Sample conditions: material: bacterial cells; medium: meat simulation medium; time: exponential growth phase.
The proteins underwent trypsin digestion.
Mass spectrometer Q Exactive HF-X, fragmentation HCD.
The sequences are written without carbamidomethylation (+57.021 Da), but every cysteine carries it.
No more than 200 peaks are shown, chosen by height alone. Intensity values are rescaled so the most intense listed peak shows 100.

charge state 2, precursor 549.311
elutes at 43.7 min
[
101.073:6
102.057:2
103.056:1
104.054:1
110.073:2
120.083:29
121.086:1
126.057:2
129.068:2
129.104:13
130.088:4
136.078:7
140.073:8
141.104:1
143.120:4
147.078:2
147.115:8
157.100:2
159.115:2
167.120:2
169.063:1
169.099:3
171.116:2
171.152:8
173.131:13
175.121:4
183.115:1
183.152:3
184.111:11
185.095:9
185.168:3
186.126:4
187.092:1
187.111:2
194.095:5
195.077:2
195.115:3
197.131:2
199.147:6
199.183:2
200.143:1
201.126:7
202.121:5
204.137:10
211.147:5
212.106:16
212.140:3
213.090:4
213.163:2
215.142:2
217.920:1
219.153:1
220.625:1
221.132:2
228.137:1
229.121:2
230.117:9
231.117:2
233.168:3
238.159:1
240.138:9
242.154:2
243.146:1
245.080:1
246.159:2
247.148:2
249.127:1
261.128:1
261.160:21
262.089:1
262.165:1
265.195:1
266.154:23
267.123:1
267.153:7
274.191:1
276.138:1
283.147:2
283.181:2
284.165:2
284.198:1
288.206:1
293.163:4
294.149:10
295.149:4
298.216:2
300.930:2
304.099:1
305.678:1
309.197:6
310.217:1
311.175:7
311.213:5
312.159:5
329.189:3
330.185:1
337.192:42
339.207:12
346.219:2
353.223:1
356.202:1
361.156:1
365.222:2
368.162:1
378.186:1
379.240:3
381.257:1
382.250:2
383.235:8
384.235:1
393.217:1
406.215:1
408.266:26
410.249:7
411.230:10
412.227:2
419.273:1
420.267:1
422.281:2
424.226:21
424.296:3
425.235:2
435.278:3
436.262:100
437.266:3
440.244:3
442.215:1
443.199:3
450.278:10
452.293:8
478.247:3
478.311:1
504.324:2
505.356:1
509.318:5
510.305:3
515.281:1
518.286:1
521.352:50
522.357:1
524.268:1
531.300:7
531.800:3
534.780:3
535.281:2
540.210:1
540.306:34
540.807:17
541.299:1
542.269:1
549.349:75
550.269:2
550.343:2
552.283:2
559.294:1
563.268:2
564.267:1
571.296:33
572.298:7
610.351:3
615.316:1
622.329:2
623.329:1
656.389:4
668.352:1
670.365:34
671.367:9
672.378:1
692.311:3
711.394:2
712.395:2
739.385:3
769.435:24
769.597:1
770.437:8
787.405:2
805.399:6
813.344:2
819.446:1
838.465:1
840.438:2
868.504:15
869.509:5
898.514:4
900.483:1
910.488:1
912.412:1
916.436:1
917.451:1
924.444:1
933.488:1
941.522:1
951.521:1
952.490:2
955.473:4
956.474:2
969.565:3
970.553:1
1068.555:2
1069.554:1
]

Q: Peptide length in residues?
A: 10 residues.

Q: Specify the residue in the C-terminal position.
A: Lysine (K)

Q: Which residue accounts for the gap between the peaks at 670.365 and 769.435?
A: Gap 99.070: valine (V), residue mass 99.068.

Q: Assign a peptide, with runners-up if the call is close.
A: QTVVVFYGGK
Est. probability: 0.99

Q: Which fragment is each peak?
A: 101.07 [a1] | 120.08 [imm F] | 121.09 [imm F 13C] | 129.10 [y1-H2O] | 130.09 [y1-NH3] | 136.08 [imm Y] | 147.12 [y1] | 186.13 [y2-H2O] | 187.11 [y2-NH3] | 202.12 [a2] | 204.14 [y2] | 212.11 [b2-H2O] | 213.09 [b2-NH3] | 230.12 [b2] | 231.12 [b2 13C] | 261.16 [y3] | 262.17 [y3 13C] | 298.22 [int(VVV)] | 311.18 [b3-H2O] | 312.16 [b3-NH3] | 329.19 [b3] | 346.22 [int(VVF)] | 406.22 [y4-H2O] | 410.25 [b4-H2O] | 411.23 [b4-NH3] | 424.23 [y4] | 509.32 [b5-H2O] | 540.31 [p-H2O++] | 540.81 [p-H2O++ 13C] | 571.30 [y5] | 572.30 [y5 13C] | 656.39 [b6-H2O] | 670.37 [y6] | 671.37 [y6 13C] | 769.44 [y7] | 770.44 [y7 13C] | 819.45 [b7-H2O] | 868.50 [y8] | 869.51 [y8 13C] | 933.49 [b9-H2O]

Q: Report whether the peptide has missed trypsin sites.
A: No missed cleavages.